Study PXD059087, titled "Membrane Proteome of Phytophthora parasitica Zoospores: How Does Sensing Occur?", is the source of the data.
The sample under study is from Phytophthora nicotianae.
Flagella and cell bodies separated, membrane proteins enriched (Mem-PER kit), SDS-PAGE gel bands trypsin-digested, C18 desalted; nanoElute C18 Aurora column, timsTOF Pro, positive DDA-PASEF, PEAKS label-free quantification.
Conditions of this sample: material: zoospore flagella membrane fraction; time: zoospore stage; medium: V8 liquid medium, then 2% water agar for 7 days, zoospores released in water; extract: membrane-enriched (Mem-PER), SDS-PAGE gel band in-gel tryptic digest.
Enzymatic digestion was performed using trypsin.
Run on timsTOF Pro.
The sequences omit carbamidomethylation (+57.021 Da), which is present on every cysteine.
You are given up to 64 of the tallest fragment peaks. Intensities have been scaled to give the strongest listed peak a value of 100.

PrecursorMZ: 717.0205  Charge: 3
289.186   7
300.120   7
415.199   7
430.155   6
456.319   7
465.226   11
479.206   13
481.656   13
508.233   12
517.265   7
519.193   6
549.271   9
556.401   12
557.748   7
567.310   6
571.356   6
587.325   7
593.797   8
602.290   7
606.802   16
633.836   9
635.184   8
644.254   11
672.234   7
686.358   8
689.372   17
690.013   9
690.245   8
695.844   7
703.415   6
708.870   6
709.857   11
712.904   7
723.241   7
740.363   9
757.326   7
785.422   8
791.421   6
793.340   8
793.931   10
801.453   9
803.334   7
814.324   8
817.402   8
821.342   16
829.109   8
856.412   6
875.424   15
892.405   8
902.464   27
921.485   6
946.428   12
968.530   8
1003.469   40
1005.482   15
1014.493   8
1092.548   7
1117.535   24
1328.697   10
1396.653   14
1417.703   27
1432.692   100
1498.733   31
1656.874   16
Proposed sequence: EDTM(+15.99)ASGIVLLGEQYDVHR (0.90)
PTMs: oxidation on M4
Chemical formula: C91H145N25O33S
Calculated mass: 2148.0157 Da
Share of listed intensity explained: 19%
Bonds covered: 5 of 18
Peaks accounted for: 644.25 -> b7-CH4SO, 690.25 -> b7-H2O, 803.33 -> b8-H2O, 817.40 -> y6, 821.34 -> b8, 856.41 -> b9-CH4SO, 902.46 -> y16 2+, 1003.47 -> y8, 1328.70 -> y11, 1656.87 -> y15